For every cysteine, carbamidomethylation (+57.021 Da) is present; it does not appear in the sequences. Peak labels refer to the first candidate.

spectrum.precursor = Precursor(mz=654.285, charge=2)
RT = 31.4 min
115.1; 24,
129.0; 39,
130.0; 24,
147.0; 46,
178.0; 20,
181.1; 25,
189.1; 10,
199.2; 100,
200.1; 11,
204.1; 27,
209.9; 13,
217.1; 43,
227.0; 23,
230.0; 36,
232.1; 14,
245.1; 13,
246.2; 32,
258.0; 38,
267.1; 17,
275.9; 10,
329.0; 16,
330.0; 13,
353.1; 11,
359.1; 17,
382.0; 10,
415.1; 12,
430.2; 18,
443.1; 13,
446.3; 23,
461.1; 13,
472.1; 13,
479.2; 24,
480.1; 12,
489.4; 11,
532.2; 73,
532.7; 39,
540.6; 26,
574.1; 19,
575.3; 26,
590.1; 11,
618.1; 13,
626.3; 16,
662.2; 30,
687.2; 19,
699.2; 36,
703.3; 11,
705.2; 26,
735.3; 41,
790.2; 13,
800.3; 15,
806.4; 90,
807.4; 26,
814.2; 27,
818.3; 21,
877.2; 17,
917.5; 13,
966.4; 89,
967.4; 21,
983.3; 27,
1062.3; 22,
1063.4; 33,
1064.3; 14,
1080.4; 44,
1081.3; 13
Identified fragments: [(147.0, "y1"), (246.2, "y2"), (446.3, "y4"), (575.3, "y5"), (735.3, "y6"), (806.4, "y7"), (966.4, "y8"), (1063.4, "y9"), (532.2, "y9(2+)"), (245.1, "b2"), (1062.3, "b9"), (129.0, "y1-H2O"), (227.0, "b2-H2O"), (217.1, "a2"), (705.2, "a6"), (359.1, "y3 or y6-H2O(2+)"), (807.4, "y7 iso1"), (967.4, "y8 iso1"), (1064.3, "y9 iso1")]
Proposed peptide: EDPCACESIVK (likely); EDPCACESLVK (long shot)
Neutral mass: 1306.555 Da

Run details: Proteins were subjected to digestion with trypsin. Fragmentation mode: HCD. Fragment tolerance: 0.5 m/z.